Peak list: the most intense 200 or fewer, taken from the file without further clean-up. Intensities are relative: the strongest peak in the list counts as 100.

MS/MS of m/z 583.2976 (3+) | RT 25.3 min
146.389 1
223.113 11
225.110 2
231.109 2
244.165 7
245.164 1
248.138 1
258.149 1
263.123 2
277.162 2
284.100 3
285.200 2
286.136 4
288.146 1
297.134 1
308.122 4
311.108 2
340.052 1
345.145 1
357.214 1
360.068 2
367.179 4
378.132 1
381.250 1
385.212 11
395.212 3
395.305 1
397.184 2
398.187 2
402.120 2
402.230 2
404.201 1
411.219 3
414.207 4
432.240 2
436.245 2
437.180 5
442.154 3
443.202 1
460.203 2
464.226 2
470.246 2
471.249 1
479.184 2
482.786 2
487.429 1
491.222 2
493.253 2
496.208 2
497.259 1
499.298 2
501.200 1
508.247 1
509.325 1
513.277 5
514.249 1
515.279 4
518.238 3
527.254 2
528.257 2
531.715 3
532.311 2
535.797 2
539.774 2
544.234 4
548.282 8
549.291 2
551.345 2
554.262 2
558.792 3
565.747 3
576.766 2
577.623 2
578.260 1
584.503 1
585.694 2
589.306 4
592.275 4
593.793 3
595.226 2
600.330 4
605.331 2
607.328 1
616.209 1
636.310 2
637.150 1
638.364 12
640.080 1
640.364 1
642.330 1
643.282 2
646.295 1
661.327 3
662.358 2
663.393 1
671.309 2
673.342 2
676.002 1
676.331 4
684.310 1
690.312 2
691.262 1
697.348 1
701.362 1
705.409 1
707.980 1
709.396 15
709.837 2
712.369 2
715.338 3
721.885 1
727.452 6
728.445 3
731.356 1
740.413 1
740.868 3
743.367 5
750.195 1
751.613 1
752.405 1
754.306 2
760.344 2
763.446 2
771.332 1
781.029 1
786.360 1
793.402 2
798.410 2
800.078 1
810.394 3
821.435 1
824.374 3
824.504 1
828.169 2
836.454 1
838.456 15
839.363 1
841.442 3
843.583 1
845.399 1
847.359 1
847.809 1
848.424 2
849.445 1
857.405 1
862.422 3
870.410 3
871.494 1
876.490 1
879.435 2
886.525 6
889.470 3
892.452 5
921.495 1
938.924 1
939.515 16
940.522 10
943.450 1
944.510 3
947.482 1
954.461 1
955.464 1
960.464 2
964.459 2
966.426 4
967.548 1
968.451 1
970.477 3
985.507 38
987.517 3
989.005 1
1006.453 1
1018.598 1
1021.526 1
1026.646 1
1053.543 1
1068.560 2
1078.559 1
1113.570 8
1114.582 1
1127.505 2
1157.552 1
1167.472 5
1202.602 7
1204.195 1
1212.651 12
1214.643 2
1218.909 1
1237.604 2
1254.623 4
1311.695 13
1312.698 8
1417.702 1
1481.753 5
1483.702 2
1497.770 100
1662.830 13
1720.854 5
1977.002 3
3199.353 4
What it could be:
1. SYGEVVQFEASAHVPK	0.99
Modified residues: none | Formula: C79H118N20O25 | Calculated monoisotopic mass: 1746.8577 Da | Mass error: +7.6 ppm | Explained intensity: 38% | Bonds covered: 10 of 15 | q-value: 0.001
Peak labels:
244.165,y(2)
308.122,b(3)
411.219,y(8)-NH3²⁺
493.253,y(9)²⁺
548.282,y(10)-H2O²⁺
577.623,parent-NH3³⁺
638.364,y(6)
709.396,y(7)
712.369,y(13)-NH3²⁺
740.868,y(14)-NH3²⁺
838.456,y(8)
985.507,y(9)
1113.570,y(10)
1114.582,y(10) isotope
1212.651,y(11)
1311.695,y(12)
1312.698,y(12) isotope
1497.770,y(14)

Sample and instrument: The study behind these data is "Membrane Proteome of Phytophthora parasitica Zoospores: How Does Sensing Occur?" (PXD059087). The origin of the sample is Phytophthora nicotianae. Sample details: material: zoospore cell body membrane fraction; time: zoospore stage; medium: V8 liquid medium, then 2% water agar for 7 days, zoospores released in water; extract: membrane-enriched (Mem-PER), SDS-PAGE gel band in-gel tryptic digest. Proteins were proteolysed with trypsin. Recorded on timsTOF Pro.